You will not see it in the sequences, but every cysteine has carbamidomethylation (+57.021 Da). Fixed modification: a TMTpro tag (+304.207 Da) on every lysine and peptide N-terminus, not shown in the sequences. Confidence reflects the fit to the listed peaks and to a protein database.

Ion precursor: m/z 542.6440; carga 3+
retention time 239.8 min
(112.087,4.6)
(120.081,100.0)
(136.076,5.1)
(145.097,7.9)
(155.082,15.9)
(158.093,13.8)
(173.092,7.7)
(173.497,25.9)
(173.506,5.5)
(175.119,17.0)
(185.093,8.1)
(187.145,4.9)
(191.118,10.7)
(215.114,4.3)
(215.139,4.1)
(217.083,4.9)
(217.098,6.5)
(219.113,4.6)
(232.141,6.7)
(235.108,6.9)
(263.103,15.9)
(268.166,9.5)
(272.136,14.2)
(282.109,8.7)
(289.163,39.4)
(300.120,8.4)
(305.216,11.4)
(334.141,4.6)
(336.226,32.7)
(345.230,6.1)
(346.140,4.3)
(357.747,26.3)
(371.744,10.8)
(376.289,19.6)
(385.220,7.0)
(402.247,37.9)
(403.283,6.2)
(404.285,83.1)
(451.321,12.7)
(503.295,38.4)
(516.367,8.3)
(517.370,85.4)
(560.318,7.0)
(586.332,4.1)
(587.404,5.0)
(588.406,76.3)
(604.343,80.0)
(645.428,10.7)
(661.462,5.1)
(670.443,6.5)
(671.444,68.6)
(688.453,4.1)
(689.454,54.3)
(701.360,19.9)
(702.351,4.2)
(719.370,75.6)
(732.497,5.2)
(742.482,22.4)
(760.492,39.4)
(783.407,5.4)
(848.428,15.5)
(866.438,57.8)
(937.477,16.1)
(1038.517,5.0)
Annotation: 175.12: y1+; 232.14: y2+; 289.16: y3+; 402.25: y4+; 503.30: y5+; 604.34: y6+; 719.37: y7+; 866.44: y8+; 937.48: y9+; 1038.52: y10+; 404.29: b1+; 517.37: b2+; 588.41: b3+; 689.45: b4+; 760.49: b5+; 158.09: y1-NH3+; 215.11: y2-NH3+; 272.14: y3-NH3+; 385.22: y4-NH3+; 586.33: y6-H2O+; 701.36: y7-H2O+; 848.43: y8-H2O+; 671.44: b4-H2O+; 742.48: b5-H2O+; 376.29: a1+; 661.46: a4+; 732.50: a5+; 145.10: internal-AT-CO; 155.08: internal-AT-H2O; 173.09: internal-AT; 187.15: internal-TL-CO; 191.12: internal-AF-CO; 215.14: internal-TL; 217.08: internal-DT; 219.11: internal-AF; 235.11: internal-FD-CO; 263.10: internal-FD; 334.14: internal-AFD; 112.09: Imm-R-NH3; 120.08: Imm-F; 305.22: tag ion
Possible sequences:
* VLATAFDTTLGGR (prob. 99%)
PTMs: only the fixed ones | Error: -0.5 ppm | Explained intensity: 83% | Backbone bonds with an ion: 12 of 12 | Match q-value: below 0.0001 | Species: Mus musculus

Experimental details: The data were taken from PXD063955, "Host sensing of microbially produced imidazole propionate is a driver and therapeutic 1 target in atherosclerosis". The sample was obtained from Mus musculus. The study tests whether the microbial metabolite imidazole propionate (ImP) drives atherosclerosis through the imidazoline-1 receptor in myeloid cells. Mouse bone marrow-derived macrophages and embryonic fibroblasts were treated in vitro with or without ImP (10 µM), with or without the receptor antagonist AGN192403, for 3 h, then analysed by proteomics and phosphoproteomics. Protease: trypsin. Spectra from Orbitrap Fusion, fragmentation method HCD.